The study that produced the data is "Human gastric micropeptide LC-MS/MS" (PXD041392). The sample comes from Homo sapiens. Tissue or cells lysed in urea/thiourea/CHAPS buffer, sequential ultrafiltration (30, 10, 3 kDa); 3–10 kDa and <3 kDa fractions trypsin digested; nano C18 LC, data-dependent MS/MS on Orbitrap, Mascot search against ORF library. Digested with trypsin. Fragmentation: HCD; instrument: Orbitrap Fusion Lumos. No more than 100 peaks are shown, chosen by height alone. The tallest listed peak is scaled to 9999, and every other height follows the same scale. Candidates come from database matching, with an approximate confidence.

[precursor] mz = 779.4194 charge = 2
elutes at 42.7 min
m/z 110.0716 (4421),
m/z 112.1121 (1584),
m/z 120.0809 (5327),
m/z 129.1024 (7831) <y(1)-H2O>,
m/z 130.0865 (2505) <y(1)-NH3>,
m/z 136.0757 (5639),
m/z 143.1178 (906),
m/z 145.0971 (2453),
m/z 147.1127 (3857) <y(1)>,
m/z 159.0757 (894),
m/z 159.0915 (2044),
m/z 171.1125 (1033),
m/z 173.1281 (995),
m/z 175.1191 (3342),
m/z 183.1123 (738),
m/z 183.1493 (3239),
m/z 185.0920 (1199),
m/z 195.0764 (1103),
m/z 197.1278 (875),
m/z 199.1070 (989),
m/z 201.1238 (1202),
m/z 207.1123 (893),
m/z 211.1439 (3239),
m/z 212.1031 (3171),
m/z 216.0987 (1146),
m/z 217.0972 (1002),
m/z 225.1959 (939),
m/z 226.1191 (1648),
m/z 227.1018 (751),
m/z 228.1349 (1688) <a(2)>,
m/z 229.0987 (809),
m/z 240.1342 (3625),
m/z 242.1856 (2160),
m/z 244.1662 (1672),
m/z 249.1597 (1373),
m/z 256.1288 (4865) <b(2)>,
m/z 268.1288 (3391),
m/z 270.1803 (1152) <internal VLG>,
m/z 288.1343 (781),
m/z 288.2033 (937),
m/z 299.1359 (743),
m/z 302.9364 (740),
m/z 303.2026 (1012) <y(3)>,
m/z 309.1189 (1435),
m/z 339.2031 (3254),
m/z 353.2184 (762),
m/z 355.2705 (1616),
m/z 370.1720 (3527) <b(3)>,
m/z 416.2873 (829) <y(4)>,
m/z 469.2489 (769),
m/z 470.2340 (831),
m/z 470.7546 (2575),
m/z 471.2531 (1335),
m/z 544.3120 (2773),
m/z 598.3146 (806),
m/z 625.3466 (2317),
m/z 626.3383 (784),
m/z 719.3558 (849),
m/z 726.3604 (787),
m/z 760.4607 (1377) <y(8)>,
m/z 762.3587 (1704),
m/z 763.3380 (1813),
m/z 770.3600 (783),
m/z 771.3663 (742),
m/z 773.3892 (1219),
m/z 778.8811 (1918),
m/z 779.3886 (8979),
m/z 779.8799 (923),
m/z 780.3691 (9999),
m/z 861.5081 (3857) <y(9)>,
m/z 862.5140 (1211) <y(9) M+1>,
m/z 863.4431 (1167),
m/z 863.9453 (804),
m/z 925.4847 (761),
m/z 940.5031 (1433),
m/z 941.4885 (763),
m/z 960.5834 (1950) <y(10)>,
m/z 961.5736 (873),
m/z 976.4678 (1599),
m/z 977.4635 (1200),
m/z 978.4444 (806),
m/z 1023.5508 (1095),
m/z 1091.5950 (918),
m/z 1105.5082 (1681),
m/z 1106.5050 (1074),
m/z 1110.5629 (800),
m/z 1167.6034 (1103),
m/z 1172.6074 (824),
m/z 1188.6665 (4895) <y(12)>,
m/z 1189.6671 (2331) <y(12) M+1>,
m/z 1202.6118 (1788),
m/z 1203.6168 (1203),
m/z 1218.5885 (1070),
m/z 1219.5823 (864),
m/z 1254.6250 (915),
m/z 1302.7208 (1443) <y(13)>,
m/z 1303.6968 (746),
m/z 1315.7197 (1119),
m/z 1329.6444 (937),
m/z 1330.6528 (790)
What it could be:
#1 [Delta:H(2)C(2)]-TQNPMVTGTSVLGVK (confidence 90%)
Calculated monoisotopic mass: 1556.8232 Da
Mass error: +0.7 ppm
Matched intensity: 24%
Cleavages seen: 8 of 14
From protein: Proteasome subunit beta type-4 (PSMB4, P28070)
Organism: Homo sapiens
Neutral mass: 1556.824 Da
Stretches of unproven order: T1-Q2, P4-M5, G8-V11, G13-V14